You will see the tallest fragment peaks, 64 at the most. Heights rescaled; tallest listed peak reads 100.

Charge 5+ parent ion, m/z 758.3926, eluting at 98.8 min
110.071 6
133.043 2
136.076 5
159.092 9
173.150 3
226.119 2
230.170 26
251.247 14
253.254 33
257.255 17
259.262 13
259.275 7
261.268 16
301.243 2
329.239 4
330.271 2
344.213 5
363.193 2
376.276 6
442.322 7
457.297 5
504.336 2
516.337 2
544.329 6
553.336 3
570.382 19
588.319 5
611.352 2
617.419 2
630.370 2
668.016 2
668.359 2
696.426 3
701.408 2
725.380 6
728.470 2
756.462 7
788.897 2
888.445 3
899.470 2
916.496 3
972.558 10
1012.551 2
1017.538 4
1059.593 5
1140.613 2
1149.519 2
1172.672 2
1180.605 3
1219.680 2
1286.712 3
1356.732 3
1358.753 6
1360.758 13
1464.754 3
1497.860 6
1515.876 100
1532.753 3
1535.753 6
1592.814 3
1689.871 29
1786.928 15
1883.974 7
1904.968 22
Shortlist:
1) (tmt)-VIQWC(cam)TYHK(tmt)DDPPPQEDDENK(tmt)EK(tmt) (firm)
Chemical formula: C156[13C]16H263N37[15N]4O52S | Mass error: -1.8 ppm | Backbone bonds with an ion: 15 of 22 | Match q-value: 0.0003 | From protein: S-phase kinase-associated protein 1 (MGAL_10B091000, A0A8B6F7R2) | Location: 57-79 | Taxon: Mytilus galloprovincialis | Precursor neutral mass: 3786.927 Da
Ion assignments:
ion	m/z
immonium H	110.07
immonium C(cam)	133.04
immonium Y	136.08
immonium W	159.09
tag ion	230.17
a1+	301.24
b1+	329.24
y1+	376.28
b2+	442.32
y5-H2O++	544.33
y5++	553.34
b3+	570.38
K(tmt)DD internal	588.32
b12+++	668.02
y7++	668.36
HK(tmt)DD internal	725.38
a4+	728.47
b4+	756.46
b5-NH3+	899.47
b5+	916.50
b6+	1017.54
b7+	1180.61
y8+	1464.75
y9+	1592.81
y10+	1689.87
y11+	1786.93
y12+	1883.97
b11+	1904.97
Probably co-isolated: (tmt)-NLSPEELQK(tmt), 2+, precursor 758.44. Ions: b2+ 457.30, y2+ 504.34, y3+ 617.42, y6+ 972.56, b7+ 1012.55, y7+ 1059.59, b8+ 1140.61, y8+ 1172.67

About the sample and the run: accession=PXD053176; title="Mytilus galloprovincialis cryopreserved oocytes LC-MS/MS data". The specimen is from Mytilus galloprovincialis. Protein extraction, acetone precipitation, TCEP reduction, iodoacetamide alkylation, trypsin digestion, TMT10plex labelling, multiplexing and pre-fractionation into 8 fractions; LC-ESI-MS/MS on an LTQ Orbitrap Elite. Recorded for this sample: material: oocytes; multiplexed conditions: seawater control, DMSO 1.5 M, ethylene glycol 1.5 M, each cryoprotectant with flash freezing or monitored slow freezing; fraction: 4. The protease used was trypsin. Spectra from LTQ Orbitrap Elite.